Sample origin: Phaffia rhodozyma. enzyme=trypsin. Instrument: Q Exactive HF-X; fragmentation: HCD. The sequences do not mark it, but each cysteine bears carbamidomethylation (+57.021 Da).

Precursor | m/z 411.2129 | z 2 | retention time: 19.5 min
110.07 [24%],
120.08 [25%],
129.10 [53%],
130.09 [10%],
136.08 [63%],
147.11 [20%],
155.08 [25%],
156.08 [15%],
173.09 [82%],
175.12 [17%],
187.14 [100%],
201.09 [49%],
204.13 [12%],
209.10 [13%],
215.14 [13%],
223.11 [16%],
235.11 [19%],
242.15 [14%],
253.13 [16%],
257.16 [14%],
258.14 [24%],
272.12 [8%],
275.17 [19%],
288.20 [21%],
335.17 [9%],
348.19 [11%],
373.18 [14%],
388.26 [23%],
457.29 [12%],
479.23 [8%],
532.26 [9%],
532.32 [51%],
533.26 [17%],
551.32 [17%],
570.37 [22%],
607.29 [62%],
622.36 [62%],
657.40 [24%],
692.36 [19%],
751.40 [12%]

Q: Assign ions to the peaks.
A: y1 at 147.11 | y2 at 204.13 | y3 at 335.17 | y5 at 479.23 | y7 at 607.29 | b2 at 215.14 | y1-18 at 129.10 | y1-17 at 130.09 | y6-18 at 532.26 | a2 at 187.14 | int LGA at 242.15

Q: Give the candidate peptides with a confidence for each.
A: {"TLGAGSMGK": "confident"}

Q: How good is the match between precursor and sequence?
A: Theoretical m/z = 411.2129, thus error = -0.1 ppm.

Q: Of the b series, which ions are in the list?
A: b2.

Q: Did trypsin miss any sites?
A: None present.

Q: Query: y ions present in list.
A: y1, y2, y3, y5 and y7.